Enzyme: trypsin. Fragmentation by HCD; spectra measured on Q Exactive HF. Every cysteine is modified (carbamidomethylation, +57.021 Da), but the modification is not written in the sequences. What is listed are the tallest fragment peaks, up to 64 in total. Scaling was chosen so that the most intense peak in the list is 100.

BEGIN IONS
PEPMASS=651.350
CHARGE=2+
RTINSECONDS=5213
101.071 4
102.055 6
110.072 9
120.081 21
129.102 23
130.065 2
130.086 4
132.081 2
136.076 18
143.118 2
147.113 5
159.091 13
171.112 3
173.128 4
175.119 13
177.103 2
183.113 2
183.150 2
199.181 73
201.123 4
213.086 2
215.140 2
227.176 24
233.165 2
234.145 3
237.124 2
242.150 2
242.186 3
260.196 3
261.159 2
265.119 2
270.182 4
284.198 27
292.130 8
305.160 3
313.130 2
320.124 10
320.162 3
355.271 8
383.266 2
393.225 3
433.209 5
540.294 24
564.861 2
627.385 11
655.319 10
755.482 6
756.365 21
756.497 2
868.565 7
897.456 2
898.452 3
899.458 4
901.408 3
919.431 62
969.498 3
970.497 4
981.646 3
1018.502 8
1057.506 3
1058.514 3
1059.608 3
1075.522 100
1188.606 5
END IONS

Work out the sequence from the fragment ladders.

The precursor has m/z 651.350 and charge 2+, which gives a neutral mass of 1300.685 Da.

y series, C-terminal end first, starting from the mass of water plus a proton (19.018):
y1 175.119: +156.101 = R
y3 393.225: +218.106 = a gap that fits A + F (order open)
y4 540.294: +147.069 = F
y5 655.319: +115.025 = D
y6 756.365: +101.046 = T
y7 919.431: +163.066 = Y
y8 1018.502: +99.071 = V
y9 1075.522: +57.020 = G
y10 1188.606: +113.084 = L/I
Gap from the last y ion to MH+: 113.09 = L/I

Starting from a proton (1.007), the b series reads from the N-terminus:
b2 227.176: +226.169 = tentatively L/I + L/I
b3 284.198: +57.022 = G
b4 383.266: +99.068 = V

Putting the steps together: LLGVYTDF<gap 218.106>R. This is not a full sequence. Each L may be isoleucine.

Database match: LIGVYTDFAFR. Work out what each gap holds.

The gap of 218.106 is AF, calculated 218.106.
The whole peptide comes to 1300.682 Da, against 1300.685 measured.

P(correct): 99%
Assigned peaks:
175.119  y1
393.225  y3
540.294  y4
655.319  y5
756.365  y6
919.431  y7
1018.502  y8
1075.522  y9
1188.606  y10
227.176  b2
284.198  b3
383.266  b4
305.160  y2-NH3
1057.506  y9-H2O
199.181  a2
355.271  a4
143.118  int IG-CO
171.112  int IG
237.124  int YT-CO
265.119  int YT
270.182  int IGV
320.162  int GVY
120.081  imm F
136.076  imm Y
1058.514  y9-H2O isotope